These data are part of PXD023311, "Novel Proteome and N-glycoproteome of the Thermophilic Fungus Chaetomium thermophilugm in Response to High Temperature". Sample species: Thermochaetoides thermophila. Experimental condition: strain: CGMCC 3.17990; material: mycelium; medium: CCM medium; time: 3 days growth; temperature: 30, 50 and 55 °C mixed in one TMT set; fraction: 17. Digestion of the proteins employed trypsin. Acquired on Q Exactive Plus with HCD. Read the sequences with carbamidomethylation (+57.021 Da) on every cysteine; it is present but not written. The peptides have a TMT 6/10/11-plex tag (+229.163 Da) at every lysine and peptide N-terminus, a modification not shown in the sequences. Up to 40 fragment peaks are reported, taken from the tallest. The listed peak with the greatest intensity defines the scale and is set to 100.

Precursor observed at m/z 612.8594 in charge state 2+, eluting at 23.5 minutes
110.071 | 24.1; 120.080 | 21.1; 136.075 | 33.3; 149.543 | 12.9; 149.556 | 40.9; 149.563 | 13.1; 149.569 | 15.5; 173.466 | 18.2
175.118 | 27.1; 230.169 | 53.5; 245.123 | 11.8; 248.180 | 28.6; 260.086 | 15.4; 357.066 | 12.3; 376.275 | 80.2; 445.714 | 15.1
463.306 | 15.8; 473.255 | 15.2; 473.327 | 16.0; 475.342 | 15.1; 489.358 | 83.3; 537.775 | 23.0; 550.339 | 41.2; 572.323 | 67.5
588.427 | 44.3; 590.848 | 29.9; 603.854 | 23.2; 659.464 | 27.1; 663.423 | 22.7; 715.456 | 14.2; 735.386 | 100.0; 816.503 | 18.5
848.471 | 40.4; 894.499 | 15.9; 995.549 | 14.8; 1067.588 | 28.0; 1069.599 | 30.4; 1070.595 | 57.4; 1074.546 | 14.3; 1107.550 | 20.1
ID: TLTLGTFSR - good
Precursor mass error: -2.8 ppm | Share of listed intensity explained: 15% | Source protein: Uncharacterized protein (CTHT_0024220, G0S5B5) | Location: 621-629 | Organism: Chaetomium thermophilum | Measured neutral mass: 1223.704 Da
Assigned peaks:
110.071 | 24.1 "n/a"; 120.080 | 21.1 "Imm-F"; 136.075 | 33.3 "n/a"; 149.543 | 12.9 "n/a"; 149.556 | 40.9 "n/a"; 149.563 | 13.1 "n/a"; 149.569 | 15.5 "n/a"; 173.466 | 18.2 "n/a"
175.118 | 27.1 "y1"; 230.169 | 53.5 "tag ion"; 245.123 | 11.8 "y2-NH3"; 248.180 | 28.6 "n/a"; 260.086 | 15.4 "n/a"; 357.066 | 12.3 "n/a"; 376.275 | 80.2 "n/a"; 445.714 | 15.1 "n/a"
463.306 | 15.8 "n/a"; 473.255 | 15.2 "n/a"; 473.327 | 16.0 "n/a"; 475.342 | 15.1 "n/a"; 489.358 | 83.3 "n/a"; 537.775 | 23.0 "n/a"; 550.339 | 41.2 "n/a"; 572.323 | 67.5 "n/a"
588.427 | 44.3 "n/a"; 590.848 | 29.9 "n/a"; 603.854 | 23.2 "prec-H2O++"; 659.464 | 27.1 "n/a"; 663.423 | 22.7 "n/a"; 715.456 | 14.2 "b5"; 735.386 | 100.0 "n/a"; 816.503 | 18.5 "b6"
848.471 | 40.4 "n/a"; 894.499 | 15.9 "y8"; 995.549 | 14.8 "n/a"; 1067.588 | 28.0 "n/a"; 1069.599 | 30.4 "n/a"; 1070.595 | 57.4 "n/a"; 1074.546 | 14.3 "n/a"; 1107.550 | 20.1 "n/a"
Apparently also in the isolation window: DGAVYISGDAAVIK, charge 3, m/z 613.02; its peaks: 376.275 y1; 473.255 b3; 489.358 y2; 572.323 b4; 588.427 y3; 659.464 y4; 735.386 b5; 848.471 b6; 1107.550 b9